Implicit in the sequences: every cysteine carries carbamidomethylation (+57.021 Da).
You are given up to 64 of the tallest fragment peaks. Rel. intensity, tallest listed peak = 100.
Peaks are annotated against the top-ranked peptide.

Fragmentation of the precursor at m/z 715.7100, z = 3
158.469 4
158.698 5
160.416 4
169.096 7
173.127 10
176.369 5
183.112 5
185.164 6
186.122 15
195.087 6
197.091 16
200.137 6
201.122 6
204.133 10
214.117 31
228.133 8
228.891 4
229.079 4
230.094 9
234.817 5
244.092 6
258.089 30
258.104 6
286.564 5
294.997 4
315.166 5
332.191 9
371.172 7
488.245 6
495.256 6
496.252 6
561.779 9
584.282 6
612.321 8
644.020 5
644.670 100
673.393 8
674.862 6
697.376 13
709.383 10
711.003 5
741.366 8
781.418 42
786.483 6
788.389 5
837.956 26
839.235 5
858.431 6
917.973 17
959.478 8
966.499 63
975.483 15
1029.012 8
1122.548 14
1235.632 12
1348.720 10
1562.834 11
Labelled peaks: nothing assigned
Assignment: no confident match
Neutral mass: 2144.108 Da

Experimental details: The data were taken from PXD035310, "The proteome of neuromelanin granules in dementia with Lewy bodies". The biological material was derived from Homo sapiens. Proteins were proteolysed with trypsin. The instrument in this experiment was Orbitrap Fusion Lumos; ions were fragmented by HCD.